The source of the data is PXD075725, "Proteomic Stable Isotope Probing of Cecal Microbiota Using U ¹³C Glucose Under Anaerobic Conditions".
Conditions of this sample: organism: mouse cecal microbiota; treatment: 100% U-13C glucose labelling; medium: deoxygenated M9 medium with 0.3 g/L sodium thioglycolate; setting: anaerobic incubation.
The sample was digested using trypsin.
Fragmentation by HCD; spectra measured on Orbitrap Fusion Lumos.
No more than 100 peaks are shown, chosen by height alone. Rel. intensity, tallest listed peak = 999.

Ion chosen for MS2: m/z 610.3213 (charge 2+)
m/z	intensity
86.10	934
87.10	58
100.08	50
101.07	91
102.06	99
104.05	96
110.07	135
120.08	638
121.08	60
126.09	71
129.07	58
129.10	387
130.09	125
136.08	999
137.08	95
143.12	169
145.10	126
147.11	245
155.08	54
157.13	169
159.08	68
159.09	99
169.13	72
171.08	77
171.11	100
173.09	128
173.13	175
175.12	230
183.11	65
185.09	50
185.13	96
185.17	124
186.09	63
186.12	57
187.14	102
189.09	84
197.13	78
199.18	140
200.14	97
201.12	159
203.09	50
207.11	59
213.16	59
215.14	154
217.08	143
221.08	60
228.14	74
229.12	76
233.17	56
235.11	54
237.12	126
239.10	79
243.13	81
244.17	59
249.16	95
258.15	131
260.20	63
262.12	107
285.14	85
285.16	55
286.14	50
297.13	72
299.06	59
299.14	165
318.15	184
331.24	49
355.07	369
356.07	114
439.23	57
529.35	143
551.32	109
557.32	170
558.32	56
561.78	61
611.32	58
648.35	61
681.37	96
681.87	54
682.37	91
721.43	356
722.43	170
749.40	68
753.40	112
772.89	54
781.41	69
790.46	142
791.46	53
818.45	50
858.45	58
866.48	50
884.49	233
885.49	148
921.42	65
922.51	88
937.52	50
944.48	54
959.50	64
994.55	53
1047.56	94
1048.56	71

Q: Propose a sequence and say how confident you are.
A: ATYYGIGYALK
Probability correct: 0.99

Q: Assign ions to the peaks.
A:
m/z 147.11: y1
m/z 260.20: y2
m/z 331.24: y3
m/z 551.32: y5
m/z 721.43: y7
m/z 884.49: y8
m/z 1047.56: y9
m/z 173.09: b2
m/z 129.10: y1-H2O
m/z 130.09: y1-NH3
m/z 155.08: b2-H2O
m/z 318.15: b3-H2O
m/z 145.10: a2
m/z 228.14: int. GIG
m/z 86.10: imm L/I
m/z 136.08: imm Y
m/z 87.10: imm L/I isotope
m/z 137.08: imm Y isotope
m/z 722.43: y7 isotope
m/z 885.49: y8 isotope
m/z 1048.56: y9 isotope

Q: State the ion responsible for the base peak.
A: The signal at m/z 136.08 is annotated imm Y: the immonium ion of tyrosine.

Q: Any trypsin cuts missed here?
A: No.

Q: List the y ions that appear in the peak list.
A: y1, y2, y3, y5, y7, y8 and y9.

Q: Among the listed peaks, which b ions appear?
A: b2.